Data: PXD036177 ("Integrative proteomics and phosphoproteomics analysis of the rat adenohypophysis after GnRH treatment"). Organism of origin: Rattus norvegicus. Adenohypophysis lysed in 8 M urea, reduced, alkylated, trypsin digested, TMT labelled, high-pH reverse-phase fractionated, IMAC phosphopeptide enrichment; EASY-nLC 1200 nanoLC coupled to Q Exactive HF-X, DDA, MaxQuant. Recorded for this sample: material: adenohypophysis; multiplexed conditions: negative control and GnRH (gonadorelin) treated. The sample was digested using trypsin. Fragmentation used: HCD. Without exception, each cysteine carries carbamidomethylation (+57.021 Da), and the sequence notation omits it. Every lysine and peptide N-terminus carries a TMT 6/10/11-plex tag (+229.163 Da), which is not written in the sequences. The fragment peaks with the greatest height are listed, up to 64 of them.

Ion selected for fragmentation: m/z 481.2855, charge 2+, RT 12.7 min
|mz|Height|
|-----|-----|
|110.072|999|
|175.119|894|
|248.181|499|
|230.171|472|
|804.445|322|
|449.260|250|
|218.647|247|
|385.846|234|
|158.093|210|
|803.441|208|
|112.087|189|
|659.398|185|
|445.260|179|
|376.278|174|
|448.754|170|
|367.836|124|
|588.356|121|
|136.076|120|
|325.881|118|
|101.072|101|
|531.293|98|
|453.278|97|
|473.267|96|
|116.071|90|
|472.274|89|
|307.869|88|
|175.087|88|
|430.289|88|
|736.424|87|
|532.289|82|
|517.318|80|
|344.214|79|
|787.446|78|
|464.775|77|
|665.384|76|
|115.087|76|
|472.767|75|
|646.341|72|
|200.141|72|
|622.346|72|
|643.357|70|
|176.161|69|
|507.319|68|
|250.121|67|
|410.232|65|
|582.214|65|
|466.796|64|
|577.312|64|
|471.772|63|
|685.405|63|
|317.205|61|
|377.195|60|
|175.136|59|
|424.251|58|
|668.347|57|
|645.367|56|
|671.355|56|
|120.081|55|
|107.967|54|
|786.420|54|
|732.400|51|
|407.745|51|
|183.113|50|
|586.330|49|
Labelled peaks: {"y(1)": 175.119, "y(4)": 445.260, "y(5)": 532.289, "y(6)": 645.367, "b(1)": 317.205, "b(2)": 430.289, "b(3)": 517.318, "b(4)": 588.356, "b(5)": 659.398, "b(6)": 787.446, "y(1)-NH3": 158.093, "parent-H2O++": 472.274, "parent-NH3++": 472.767, "immonium Q": 101.072, "immonium R-NH3": 112.087, "intact tag": 230.171}
Match: SLSAAQR, high, 99%
Molecular formula: C37[13C]4H73N12[15N]O13 | Precursor mass error: +0.9 ppm | Matched intensity: 33% | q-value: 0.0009 | From protein: Rho GTPase-activating protein 10 (Arhgap10, A6IYL0) | Location: 52-58 | Order not shown by the fragments: none